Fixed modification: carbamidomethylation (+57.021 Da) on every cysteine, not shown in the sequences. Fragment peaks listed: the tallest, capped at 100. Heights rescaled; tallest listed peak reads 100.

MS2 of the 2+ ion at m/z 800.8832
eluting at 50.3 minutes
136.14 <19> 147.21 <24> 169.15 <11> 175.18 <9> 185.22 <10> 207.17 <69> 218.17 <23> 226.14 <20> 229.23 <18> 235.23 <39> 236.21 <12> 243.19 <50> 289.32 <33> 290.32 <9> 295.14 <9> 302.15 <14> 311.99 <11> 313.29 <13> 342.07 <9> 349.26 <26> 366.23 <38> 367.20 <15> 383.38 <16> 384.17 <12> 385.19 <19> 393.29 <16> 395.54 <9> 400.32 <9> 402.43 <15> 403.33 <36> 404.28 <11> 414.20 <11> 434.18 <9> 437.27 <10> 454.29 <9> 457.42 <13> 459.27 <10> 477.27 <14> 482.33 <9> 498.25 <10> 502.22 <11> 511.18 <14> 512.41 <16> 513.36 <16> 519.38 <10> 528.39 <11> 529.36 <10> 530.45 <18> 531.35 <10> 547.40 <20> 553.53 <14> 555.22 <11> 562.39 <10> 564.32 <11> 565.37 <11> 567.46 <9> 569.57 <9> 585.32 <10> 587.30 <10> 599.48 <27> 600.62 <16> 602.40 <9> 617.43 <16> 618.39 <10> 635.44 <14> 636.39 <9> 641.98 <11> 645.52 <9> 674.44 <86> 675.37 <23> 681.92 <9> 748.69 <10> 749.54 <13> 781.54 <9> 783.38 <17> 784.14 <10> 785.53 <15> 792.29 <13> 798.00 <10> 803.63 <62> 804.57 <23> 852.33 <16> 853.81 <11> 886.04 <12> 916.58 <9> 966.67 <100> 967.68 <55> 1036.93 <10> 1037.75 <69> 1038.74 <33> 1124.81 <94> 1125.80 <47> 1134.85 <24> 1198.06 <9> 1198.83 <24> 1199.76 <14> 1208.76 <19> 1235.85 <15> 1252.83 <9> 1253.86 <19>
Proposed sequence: SFNQSAYEGSQLAAK (prob. 99%)
Explained intensity: 51%
Cleavages seen: 12 of 14
Protein: Membrane lipoprotein (DR_2070, Q9RSQ4)
Position in protein: 50-64
Stretches of unproven order: S1-F2, G9-S10
Peak assignments: 136.14 (immonium Y), 147.21 (y1), 207.17 (a2), 218.17 (y2), 235.23 (b2), 289.32 (y3), 349.26 (b3), 402.43 (y4), 459.27 (b4-H2O), 477.27 (b4), 512.41 (y5-H2O), 530.45 (y5), 547.40 (b5-NH3), 564.32 (b5), 599.48 (y6-H2O), 617.43 (y6 or b6-H2O), 635.44 (b6), 674.44 (y7), 675.37 (y7+i), 792.29 (parent-H2O²⁺), 803.63 (y8), 804.57 (y8+i), 966.67 (y9), 967.68 (y9+i), 1037.75 (y10), 1038.74 (y10+i), 1124.81 (y11), 1125.80 (y11+i), 1252.83 (y12)

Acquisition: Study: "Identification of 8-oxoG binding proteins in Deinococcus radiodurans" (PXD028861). Organism: Deinococcus radiodurans R1 = ATCC 13939 = DSM 20539. enzyme=trypsin. Ions fragmented via HCD. MS2 resolution: low (0.5 m/z tolerance).